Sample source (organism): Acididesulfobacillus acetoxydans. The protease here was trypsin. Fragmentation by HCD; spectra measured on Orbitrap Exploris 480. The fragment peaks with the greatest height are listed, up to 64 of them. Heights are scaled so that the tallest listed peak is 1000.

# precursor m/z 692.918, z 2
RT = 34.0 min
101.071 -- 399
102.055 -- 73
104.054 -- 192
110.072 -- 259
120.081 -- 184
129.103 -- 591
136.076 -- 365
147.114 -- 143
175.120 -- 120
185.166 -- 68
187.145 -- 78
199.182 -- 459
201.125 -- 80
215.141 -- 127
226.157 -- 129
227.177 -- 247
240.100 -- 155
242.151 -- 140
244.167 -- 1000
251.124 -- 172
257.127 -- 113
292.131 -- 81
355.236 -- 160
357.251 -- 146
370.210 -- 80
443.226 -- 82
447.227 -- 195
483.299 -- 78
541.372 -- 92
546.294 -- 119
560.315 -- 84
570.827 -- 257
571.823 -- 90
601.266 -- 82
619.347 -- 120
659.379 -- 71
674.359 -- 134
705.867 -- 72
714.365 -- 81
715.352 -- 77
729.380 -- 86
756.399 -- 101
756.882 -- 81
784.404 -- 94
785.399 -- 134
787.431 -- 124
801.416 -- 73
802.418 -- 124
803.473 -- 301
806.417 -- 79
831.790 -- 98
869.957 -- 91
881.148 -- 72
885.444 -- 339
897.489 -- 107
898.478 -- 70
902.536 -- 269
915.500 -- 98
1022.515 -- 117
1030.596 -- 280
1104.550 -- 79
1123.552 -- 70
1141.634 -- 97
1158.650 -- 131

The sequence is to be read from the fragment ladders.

Given a precursor m/z of 692.918 and a charge of 2+, the neutral mass equals 1383.821 Da.

y series, C-terminal end first, starting from the mass of water plus a proton (19.018):
y1 147.114: +128.096 = K
y2 244.167: +97.053 = P
y3 357.251: +113.084 = L/I
y5 541.372: +184.121 = a gap, perhaps A + L/I
y7 803.473: +262.101 = a gap, perhaps D + F
y8 902.536: +99.063 = V
y9 1030.596: +128.060 = Q
y10 1158.650: +128.054 = Q
Gap between the last y ion and the whole peptide (MH+): 226.18 = perhaps L/I + L/I

b series read N-terminus first; origin at a proton (1.007):
b2 227.177: +226.170 = perhaps L/I + L/I
b3 355.236: +128.059 = Q
b4 483.299: +128.063 = Q

So far the sequence reads {226.170}QQV{262.101}{184.121}LPK, with masses in place of the unread parts. L = Leu or Ile.

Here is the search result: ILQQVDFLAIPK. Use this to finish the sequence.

226.170: IL, 226.168 by calculation
262.101: DF, 262.095 by calculation
184.121: LA, 184.121 by calculation
The whole peptide comes to 1383.813 Da, against 1383.821 measured.

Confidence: confident, 99%
Identified fragments:
Imm-Q 101.07
Imm-F 120.08
y1-H2O 129.10
y1 147.11
a2 199.18
y2-H2O 226.16
b2 227.18
y2 244.17
b3 355.24
y3 357.25
int LQQ 370.21
int DFLA 447.23
b4 483.30
y5 541.37
y10-H2O++ 570.83
y7 803.47
y8 902.54
y9 1030.60
y10-NH3 1141.63
y10 1158.65